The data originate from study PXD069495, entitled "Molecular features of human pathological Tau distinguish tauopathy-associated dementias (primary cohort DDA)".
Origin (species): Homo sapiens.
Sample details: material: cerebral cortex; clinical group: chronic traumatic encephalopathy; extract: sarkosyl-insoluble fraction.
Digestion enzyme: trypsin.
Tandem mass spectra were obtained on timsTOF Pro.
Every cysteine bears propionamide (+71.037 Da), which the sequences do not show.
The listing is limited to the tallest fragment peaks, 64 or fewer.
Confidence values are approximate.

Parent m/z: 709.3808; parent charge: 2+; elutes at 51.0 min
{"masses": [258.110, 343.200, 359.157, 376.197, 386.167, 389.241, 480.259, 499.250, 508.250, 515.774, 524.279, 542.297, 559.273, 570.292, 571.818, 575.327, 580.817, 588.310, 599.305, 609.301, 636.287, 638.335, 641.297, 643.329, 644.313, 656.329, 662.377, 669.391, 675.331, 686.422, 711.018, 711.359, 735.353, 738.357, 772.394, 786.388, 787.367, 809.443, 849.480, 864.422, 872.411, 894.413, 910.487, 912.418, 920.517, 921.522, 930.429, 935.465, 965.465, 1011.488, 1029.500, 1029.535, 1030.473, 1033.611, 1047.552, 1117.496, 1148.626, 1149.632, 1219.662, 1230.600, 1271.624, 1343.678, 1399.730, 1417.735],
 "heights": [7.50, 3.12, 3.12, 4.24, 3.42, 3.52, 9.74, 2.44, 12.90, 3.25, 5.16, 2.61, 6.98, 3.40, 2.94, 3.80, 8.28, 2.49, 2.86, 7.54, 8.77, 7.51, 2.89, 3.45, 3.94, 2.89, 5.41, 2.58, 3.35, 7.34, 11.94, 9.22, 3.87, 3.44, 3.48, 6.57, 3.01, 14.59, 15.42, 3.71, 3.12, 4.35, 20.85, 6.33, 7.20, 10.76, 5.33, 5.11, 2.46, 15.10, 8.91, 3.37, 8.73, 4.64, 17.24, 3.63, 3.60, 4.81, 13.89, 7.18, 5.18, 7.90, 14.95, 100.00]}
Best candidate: AADIHTFSSVLEK
Match confidence: 99%
Also possible: none close
PTMs: none
Calculated monoisotopic mass: 1416.7249 Da
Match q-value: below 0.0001
Protein: Membrane-associated phosphatidylinositol transfer protein 3 (PITPNM3, Q9BZ71)
Taxon: Homo sapiens
Peaks accounted for: 389.241 y3; 662.377 y6; 809.443 y7; 910.487 y8; 1047.552 y9; 524.279 y9(2+); 580.817 y10(2+); 638.335 y11(2+); 258.110 b3; 508.250 b5; 609.301 b6; 930.429 b9; 1029.500 b10; 1271.624 b12; 1029.535 y9-18; 515.774 y9-17(2+); 571.818 y10-18(2+); 738.357 b7-18; 912.418 b9-18; 1011.488 b10-18; 480.259 a5; 1417.735 prec